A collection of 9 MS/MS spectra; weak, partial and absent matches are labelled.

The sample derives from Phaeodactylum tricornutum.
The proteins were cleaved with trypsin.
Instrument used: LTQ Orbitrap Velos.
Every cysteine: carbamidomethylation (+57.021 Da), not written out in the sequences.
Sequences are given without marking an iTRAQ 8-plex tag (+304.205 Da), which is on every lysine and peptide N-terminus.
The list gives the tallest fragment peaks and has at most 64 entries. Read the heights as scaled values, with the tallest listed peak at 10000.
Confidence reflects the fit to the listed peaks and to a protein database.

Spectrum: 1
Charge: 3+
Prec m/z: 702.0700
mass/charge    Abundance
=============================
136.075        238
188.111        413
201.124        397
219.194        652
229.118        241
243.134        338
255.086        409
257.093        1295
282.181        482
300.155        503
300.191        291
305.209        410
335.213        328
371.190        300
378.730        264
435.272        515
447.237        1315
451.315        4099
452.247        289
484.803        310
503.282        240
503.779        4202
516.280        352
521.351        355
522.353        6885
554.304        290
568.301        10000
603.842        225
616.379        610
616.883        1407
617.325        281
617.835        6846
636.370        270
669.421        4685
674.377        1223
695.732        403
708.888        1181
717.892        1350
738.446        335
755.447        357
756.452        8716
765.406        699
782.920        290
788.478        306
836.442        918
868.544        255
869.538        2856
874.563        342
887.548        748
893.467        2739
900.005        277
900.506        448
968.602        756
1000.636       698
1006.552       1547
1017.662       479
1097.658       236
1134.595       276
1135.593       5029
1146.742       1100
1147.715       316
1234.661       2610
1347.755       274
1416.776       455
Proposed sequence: M[Oxidation]ALEAGLEVLSFAK at M+1
Probability: 0.99
Not ruled out: none close
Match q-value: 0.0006
Peak labels: y4 (756.45) | y2 (522.35) | b8 (1135.59) | y3 (669.42) | y1 (451.32) | y5 (869.54) | b6 (893.47) | b9 (1234.66) | b7 (1006.55) | b5 (836.44) | y6 (968.60) | b4 (765.41) | y5^2 (435.27) | internal-GLE (300.16) | internal-VLS-H2O (282.18) | b11-H2O (1416.78) | tag ion (305.21) | precursor-H2O^3 (695.73) | internal-LS (201.12) | internal-LE (243.13) | y4-H2O (738.45) | y3^2 (335.21) | y6^2 (484.80) | internal-LEAG (371.19) | internal-VLS (300.19) | b1 (452.25) | b10 (1347.76) | b3 (636.37) | y4^2 (378.73) | internal-EV (229.12) | y7 (1097.66)

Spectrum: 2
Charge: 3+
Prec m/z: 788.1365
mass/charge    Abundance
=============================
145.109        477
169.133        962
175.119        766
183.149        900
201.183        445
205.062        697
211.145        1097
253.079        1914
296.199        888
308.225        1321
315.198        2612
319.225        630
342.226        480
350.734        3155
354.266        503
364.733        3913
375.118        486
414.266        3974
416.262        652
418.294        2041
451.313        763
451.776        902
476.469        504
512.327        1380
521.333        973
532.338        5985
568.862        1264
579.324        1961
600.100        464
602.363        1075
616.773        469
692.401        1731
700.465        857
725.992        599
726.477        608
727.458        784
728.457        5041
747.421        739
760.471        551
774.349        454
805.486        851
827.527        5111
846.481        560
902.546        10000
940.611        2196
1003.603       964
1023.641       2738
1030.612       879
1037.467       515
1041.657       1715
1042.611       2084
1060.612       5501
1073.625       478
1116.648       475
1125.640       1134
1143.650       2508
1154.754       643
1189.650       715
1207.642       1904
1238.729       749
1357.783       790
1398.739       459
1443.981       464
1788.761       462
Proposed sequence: INPVVLTLM[Oxidation]GTPLIYLGAR at M+1
Probability: 0.99
Not ruled out: none close
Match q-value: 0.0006 | Protein: Uncharacterized protein (PTTT1_LOCUS765, A0A8J9WZ54) | Taxon: Phaeodactylum tricornutum
Peak labels: y8 (902.55) | b2 (532.34) | y10 (1060.61) | b5 (827.53) | b4 (728.46) | b7-H2O (1023.64) | y11-CH4SO (1143.65) | b6 (940.61) | y10-H2O (1042.61) | b1 (418.29) | y5 (579.32) | y11 (1207.64) | y6 (692.40) | b7 (1041.66) | internal-PL (211.15) | y9 (1003.60) | y8^2 (451.78) | internal-PL-CO (183.15) | a4 (700.47) | y7 (805.49) | y13-CH4SO (1357.78) | y1 (175.12) | y11-H2O (1189.65) | internal-M[Oxidation]G (205.06) | y4 (416.26) | b8 (1154.75)

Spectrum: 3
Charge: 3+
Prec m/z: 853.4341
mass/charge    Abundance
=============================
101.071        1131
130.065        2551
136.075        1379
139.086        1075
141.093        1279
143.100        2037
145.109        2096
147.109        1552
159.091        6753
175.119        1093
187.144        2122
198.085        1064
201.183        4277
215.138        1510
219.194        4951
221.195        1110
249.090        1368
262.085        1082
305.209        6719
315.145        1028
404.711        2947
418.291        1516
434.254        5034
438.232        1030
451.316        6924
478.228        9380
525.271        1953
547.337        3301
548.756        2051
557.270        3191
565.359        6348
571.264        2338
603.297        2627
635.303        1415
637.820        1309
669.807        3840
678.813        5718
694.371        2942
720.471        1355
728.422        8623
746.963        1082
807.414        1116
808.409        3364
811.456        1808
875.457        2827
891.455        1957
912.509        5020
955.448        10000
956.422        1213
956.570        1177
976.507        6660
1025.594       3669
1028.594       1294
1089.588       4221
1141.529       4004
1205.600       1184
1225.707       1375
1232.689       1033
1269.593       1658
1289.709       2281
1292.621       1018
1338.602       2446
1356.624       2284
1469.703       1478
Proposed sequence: ELM[Dioxidation]NMWQSILTM[Oxidation]YNK
Probability: 0.65
Not ruled out: ELMNM[Dioxidation]WQSILTM[Oxidation]YNK, 0.20
Localization is not certain.
Protein: Uncharacterized protein (PTTT1_LOCUS22996, A0A8J9X3Y8) | Taxon: Phaeodactylum tricornutum
Peak labels, assuming the first: b5 (955.45) | y3 (728.42) | y1 (451.32) | immonium W (159.09) | tag ion (305.21) | y5 (976.51) | y2 (565.36) | b1 (434.25) | y5-CH4SO (912.51) | y6 (1089.59) | b6 (1141.53) | y6-CH4SO (1025.59) | b2 (547.34) | y4 (875.46) | b8-H2O (1338.60) | b8 (1356.62) | y8 (1289.71) | internal-LT-CO (187.14) | y4-CH4SO (811.46) | b7 (1269.59) | internal-LT (215.14) | b9 (1469.70) | immonium Y (136.08) | y8-CH4SO (1225.71) | internal-TM[Oxidation] (249.09) | immonium Q (101.07) | y4^2 (438.23) | internal-WQ (315.15)

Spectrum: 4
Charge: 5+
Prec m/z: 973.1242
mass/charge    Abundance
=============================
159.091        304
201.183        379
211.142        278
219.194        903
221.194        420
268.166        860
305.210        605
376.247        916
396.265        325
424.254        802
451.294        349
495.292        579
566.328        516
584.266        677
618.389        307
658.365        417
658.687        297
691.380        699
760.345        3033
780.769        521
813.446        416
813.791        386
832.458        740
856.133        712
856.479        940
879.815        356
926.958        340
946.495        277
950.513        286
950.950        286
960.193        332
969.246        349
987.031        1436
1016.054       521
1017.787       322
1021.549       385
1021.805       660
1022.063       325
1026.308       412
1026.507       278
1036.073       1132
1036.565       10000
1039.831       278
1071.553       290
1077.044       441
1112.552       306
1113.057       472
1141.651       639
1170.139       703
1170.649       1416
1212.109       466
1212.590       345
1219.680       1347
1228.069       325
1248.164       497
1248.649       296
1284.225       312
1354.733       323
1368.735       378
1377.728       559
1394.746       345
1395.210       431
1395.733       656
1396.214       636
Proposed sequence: APQGAFSLSKDDFVPLGVGAAATSINSSWGQKPAASQEAS at M+1
Probability: 0.85
Not ruled out: another sequence or form, 0.15
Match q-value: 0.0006 | Protein: Lipoprotein, type 6 (PHATRDRAFT_54971, B7G935) | Taxon: Phaeodactylum tricornutum
Peak labels: b14^2 (1036.57) | y8 (760.35) | b13^2 (987.03) | b17^2 13C (1170.65) | b18^2 (1219.68) | b1 (376.25) | internal-PLG (268.17) | internal-PLGVG (424.25) | b17^2 (1170.14) | internal-PAASQE (584.27) | b16^2 (1141.65) | tag ion (305.21) | internal-PLGVGA (495.29) | y11 (1377.73) | y19^2 13C (1113.06) | y22^2 (1212.11) | y18^2 (1077.04) | y26^2 (1395.21) | b22^2 (1354.73) | internal-GQK (618.39) | y19^2 (1112.55) | immonium W (159.09) | y17^2 (1026.51) | internal-PL (211.14) | b7-NH3 (946.50)

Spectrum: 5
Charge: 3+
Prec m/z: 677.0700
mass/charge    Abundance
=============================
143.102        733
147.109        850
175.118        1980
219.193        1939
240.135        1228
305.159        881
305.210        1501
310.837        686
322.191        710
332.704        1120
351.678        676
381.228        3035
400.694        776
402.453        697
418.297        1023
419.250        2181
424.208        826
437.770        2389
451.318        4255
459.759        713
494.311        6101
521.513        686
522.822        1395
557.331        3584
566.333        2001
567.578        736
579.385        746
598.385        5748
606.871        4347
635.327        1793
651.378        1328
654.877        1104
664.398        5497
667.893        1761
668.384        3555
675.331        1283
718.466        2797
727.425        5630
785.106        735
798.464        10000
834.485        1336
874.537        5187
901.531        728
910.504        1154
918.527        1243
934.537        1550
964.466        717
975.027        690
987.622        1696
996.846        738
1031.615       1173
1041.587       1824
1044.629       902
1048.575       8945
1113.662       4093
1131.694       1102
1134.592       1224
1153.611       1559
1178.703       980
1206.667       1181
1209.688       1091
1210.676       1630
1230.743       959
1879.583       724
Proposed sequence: IM[Oxidation]VPLIGSVAEFK at M+1
Probability: 0.99
Not ruled out: none close
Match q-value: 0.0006 | Protein: pyruvate, phosphate dikinase (PTTT1_LOCUS15500, A0A8J9X186) | Taxon: Phaeodactylum tricornutum
Peak labels: y4 (798.46) | y2 (598.39) | y3 (727.43) | b3 (664.40) | b5 (874.54) | y1 (451.32) | b8-H2O (1113.66) | y7 (1041.59) | b6 (987.62) | tag ion (305.21) | b1 (418.30) | b9 (1230.74)

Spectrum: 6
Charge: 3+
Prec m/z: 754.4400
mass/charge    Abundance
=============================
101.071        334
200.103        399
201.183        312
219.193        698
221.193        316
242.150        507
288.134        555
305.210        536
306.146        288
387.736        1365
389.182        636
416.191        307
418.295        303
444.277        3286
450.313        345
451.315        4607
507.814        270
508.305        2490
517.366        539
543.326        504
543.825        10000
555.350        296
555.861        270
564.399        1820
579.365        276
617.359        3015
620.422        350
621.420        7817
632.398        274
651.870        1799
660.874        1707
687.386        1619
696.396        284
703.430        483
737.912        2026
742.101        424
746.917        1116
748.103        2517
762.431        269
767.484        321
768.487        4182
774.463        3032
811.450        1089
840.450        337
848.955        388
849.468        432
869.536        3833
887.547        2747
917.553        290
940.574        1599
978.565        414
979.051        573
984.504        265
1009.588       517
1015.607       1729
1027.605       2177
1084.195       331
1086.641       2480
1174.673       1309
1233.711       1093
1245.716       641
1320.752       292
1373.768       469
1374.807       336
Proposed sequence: LVDAAIQAFSATFGLK at M+1
Probability: 0.99
Not ruled out: none close
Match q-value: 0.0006 | Protein: Uncharacterized protein (PHATRDRAFT_42497, B7FRH8) | Taxon: Phaeodactylum tricornutum
Peak labels: y3 (621.42) | y1 (451.32) | y4 (768.49) | y5 (869.54) | b5 (774.46) | b6 (887.55) | precursor-H2O^3 (748.10) | b8 (1086.64) | y7 (1027.61) | y2 (564.40) | b7 (1015.61) | y10^2 (687.39) | y6 (940.57) | y8 (1174.67) | b9 (1233.71) | y9 (1245.72) | internal-AFS-H2O (288.13) | b2 (517.37) | tag ion (305.21) | y7-H2O (1009.59) | internal-IQ (242.15) | b4 (703.43) | y10 (1373.77) | internal-QA (200.10) | immonium Q (101.07) | b1 (418.30) | b10 (1320.75) | internal-AFS (306.15) | b3 (632.40)

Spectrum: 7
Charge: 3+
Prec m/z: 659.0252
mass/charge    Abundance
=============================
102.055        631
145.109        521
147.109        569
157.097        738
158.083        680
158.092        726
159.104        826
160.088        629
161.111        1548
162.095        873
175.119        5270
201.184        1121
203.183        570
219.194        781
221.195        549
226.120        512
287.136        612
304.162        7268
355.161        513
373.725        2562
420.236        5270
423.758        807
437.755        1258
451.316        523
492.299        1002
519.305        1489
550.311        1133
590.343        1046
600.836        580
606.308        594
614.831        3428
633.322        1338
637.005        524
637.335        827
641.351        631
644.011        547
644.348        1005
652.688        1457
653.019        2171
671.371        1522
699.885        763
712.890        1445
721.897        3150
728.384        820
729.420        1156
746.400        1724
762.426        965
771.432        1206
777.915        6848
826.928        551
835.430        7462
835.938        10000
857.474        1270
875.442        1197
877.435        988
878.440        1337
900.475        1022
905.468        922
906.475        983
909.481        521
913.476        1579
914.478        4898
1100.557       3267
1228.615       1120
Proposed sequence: DVARQPQELTVEER at M+1
Probability: 0.99
Not ruled out: none close
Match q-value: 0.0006 | Protein: 14-3-3 domain-containing protein (PTTT1_LOCUS22223, A0A8J9X2B9) | Taxon: Phaeodactylum tricornutum
Peak labels: y2 (304.16) | y13^2 (777.92) | y1 (175.12) | b1 (420.24) | b8^2 (614.83) | y9 (1100.56) | b10^2 (721.90) | b4^2 (373.73) | precursor-NH3^3 (653.02) | y6 (746.40) | b9^2 (671.37) | b2 (519.31) | precursor-H2O^3 (652.69) | b10-H2O^2 (712.89) | y5 (633.32) | b5-NH3 (857.47) | b5^2 (437.76) | b11^2 (771.43) | y7 (875.44) | b4-NH3 (729.42) | b7^2 (550.31) | y10 (1228.62) | b3 (590.34) | b13^2 (900.48) | b11-H2O^2 (762.43) | y12^2 (728.38) | y1-NH3 (158.09) | immonium E (102.06) | y2-NH3 (287.14) | internal-PQE (355.16) | internal-QP (226.12)

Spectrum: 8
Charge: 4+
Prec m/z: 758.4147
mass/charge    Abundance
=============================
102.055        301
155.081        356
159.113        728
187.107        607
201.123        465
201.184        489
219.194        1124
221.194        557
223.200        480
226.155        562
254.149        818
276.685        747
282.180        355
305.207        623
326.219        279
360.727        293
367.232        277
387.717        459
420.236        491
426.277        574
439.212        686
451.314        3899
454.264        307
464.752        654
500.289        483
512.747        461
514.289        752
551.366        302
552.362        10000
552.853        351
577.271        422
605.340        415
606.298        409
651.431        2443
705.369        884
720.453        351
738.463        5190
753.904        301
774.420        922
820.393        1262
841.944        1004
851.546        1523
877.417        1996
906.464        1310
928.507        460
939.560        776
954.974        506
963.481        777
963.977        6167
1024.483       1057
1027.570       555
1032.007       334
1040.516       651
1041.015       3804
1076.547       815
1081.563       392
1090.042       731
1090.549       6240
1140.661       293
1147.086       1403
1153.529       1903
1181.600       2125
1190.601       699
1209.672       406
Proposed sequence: DQ[Deamidated]GVDGFEPKEDPGVISVTK
Probability: 0.95
Not ruled out: none close
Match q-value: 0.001 | Protein: Transaldolase (PTTT1_LOCUS7228, A0A8J9X1Q8) | Taxon: Phaeodactylum tricornutum
Peak labels: y2 (552.36) | b15^2 (1090.55) | b12^2 (963.98) | y4 (738.46) | y1 (451.31) | b14^2 (1041.02) | y3 (651.43) | b17-H2O^2 (1181.60) | b6 (877.42) | b8 (1153.53) | y5 (851.55) | b16^2 (1147.09) | b11^2 (906.46) | b5 (820.39) | b7 (1024.48) | b10^2 (841.94) | b4 (705.37) | internal-PGV (254.15) | y12^2 (939.56) | y2^2 (276.69) | internal-SV-CO (159.11) | b17^2 (1190.60) | internal-SV (187.11) | y5^2 (426.28) | b12-H2O^2 (954.97) | b1 (420.24) | internal-IS (201.12) | b3 (606.30) | internal-PG (155.08) | y8^2 (552.85) | y4-H2O (720.45) | b14-H2O^2 (1032.01) | internal-PGVIS (454.26) | immonium E (102.06) | precursor-H2O^4 (753.90) | y4-H2O^2 (360.73) | y3^2 (326.22) | internal-PGVI (367.23)

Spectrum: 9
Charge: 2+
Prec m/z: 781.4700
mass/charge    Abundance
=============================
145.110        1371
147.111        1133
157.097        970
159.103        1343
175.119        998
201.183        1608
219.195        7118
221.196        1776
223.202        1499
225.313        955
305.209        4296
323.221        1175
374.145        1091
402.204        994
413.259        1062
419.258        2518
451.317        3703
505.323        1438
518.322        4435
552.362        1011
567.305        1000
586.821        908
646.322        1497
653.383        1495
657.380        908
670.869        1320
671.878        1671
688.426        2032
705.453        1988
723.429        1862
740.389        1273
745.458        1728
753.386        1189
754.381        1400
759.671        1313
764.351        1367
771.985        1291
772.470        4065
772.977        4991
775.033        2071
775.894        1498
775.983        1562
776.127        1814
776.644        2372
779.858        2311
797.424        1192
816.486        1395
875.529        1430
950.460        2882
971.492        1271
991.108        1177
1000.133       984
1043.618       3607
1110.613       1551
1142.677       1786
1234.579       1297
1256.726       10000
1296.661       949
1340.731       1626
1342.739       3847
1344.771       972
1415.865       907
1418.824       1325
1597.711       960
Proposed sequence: NVGLQFFK at M+1
Probability: 0.95
Not ruled out: none close
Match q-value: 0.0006 | Protein: Rhodanese domain-containing protein (PHATRDRAFT_47159, B7G2P5) | Taxon: Phaeodactylum tricornutum
Peak labels: b2 (518.32) | tag ion (305.21) | y1 (451.32) | y6 (1043.62) | b1 (419.26) | b4 (688.43) | y7 (1142.68) | y3 (745.46) | b7 (1110.61) | b5 (816.49)